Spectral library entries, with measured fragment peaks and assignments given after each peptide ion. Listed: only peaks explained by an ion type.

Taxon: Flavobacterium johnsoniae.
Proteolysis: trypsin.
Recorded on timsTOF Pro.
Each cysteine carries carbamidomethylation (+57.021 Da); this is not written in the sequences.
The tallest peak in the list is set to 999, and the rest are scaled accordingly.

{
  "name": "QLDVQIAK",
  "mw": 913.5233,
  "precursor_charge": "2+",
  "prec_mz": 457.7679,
  "mz_array": [214.15, 218.15, 224.14, 225.12, 229.12, 242.15, 313.19, 331.23, 339.17, 340.15, 341.22, 343.16, 438.23, 439.22, 441.28, 442.26, 558.36, 566.29, 584.31, 656.36, 673.39, 679.38, 750.42, 786.47],
  "intensity_array": [74, 65, 21, 36, 20, 44, 60, 183, 113, 34, 19, 228, 240, 111, 92, 185, 427, 640, 22, 35, 999, 169, 93, 185],
  "ann": ["a2", "y2", "b2-H2O", "b2-NH3", "internal LD", "b2", "internal QIA", "y3", "b3-H2O", "b3-NH3", "internal VQI", "internal DVQ", "b4-H2O", "b4-NH3", "y4-H2O", "y4-NH3", "y5", "b5-H2O", "b5", "y6-NH3", "y6", "b6-H2O", "b7-H2O", "y7"]
}
Assignment confidence: 0.99

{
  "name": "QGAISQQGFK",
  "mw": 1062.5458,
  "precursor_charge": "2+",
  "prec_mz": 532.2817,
  "mz_array": [257.13, 294.18, 351.20, 353.18, 370.21, 440.21, 457.23, 479.26, 523.27, 567.30, 585.30, 607.32, 677.32, 694.35, 789.43, 807.45, 878.47, 935.49],
  "intensity_array": [109, 42, 61, 54, 50, 157, 36, 217, 461, 64, 46, 15, 49, 999, 28, 73, 124, 110],
  "ann": ["b3", "y2", "y3", "b4-NH3", "b4", "b5-NH3", "b5", "y4", "precursor-H2O++", "b6-H2O", "b6", "y5", "y6-NH3", "y6", "y7-H2O", "y7", "y8", "y9"]
}
Assignment confidence: 0.99